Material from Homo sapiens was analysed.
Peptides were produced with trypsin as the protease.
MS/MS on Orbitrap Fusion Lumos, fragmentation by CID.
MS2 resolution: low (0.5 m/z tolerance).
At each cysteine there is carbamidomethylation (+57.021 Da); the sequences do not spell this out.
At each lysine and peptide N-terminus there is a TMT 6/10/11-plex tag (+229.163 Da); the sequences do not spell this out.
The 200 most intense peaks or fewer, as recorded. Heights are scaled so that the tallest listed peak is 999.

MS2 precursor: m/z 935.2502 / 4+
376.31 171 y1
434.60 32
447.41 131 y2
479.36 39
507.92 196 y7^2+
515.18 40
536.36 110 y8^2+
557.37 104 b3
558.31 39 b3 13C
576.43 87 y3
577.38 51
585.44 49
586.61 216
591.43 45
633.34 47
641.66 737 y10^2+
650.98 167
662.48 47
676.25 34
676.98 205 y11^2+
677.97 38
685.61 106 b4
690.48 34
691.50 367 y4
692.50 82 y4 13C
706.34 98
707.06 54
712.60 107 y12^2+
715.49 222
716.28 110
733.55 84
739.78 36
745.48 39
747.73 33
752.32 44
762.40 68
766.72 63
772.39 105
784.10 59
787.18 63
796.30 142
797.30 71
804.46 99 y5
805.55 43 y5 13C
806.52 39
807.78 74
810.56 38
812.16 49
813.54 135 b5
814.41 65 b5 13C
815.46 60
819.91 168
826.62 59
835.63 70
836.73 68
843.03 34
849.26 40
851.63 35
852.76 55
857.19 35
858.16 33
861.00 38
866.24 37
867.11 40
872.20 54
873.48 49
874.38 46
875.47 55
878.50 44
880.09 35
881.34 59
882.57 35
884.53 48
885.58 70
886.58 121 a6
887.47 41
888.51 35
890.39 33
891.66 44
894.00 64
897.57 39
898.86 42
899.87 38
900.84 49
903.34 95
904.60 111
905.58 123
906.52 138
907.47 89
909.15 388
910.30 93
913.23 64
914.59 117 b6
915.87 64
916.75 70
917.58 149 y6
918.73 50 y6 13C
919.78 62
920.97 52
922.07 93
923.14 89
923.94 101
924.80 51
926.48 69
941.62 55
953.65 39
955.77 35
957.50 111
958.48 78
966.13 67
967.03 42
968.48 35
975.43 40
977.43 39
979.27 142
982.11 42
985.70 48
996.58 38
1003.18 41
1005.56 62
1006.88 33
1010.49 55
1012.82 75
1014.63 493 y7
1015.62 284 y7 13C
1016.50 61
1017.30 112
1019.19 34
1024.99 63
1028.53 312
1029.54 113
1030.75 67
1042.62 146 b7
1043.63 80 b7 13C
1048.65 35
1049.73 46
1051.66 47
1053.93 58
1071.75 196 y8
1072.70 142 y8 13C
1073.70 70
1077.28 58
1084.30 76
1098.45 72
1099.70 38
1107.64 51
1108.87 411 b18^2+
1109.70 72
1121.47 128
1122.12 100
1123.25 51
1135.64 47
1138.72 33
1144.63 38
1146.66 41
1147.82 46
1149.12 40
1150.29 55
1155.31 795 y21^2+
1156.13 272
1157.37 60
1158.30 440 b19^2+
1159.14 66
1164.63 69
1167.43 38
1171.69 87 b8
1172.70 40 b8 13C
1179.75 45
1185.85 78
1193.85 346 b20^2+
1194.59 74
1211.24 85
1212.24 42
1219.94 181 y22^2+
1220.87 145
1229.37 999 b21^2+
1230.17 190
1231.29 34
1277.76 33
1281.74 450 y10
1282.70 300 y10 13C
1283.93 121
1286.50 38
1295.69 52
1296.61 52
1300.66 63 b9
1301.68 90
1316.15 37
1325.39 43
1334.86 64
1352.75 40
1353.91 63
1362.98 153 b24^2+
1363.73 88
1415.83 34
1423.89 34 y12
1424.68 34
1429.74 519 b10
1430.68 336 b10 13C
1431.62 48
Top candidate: TLLQQTQEEEPSTQSSQAVAAPLGPLLDEAK (prob. 0.99)
PTMs: only the fixed ones; Elemental formula: C156[13C]8H271N39[15N]2O57; Monoisotopic mass: 3736.9777 Da; Explained intensity: 47%; Backbone bonds with an ion: 20 of 30; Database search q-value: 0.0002; From protein: tRNA endonuclease ANKZF1 (ANKZF1, Q9H8Y5); Position in protein: 457-487; Taxon: Homo sapiens; Neutral mass: 3736.972 Da